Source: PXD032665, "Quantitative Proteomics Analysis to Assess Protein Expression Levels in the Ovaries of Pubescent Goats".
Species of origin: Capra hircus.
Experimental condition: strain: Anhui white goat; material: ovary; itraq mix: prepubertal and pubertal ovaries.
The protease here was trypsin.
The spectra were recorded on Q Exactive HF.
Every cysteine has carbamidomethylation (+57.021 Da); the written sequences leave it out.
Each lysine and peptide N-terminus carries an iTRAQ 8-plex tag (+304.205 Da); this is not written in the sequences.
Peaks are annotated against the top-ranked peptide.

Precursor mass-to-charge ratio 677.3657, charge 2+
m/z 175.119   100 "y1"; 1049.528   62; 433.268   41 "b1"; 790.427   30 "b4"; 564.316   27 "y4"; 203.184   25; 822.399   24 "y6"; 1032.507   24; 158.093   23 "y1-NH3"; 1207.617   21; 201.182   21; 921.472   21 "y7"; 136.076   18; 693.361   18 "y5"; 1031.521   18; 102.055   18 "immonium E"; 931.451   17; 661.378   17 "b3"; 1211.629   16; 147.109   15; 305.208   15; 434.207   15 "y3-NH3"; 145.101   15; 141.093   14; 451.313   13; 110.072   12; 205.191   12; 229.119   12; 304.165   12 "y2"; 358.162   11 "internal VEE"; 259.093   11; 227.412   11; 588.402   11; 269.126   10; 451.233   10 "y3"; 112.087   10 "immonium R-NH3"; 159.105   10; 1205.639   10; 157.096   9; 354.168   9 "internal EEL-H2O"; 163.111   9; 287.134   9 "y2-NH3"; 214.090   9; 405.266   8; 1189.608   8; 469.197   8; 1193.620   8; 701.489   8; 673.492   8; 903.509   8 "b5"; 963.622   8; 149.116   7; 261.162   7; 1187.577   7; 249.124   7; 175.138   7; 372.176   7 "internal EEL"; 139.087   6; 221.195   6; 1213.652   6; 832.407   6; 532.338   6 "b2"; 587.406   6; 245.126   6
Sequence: QVEELFER
Confidence in the match: 99%
Mods: only the fixed ones
Precursor mass error: -5.5 ppm
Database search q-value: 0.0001
Observed mass: 1352.717 Da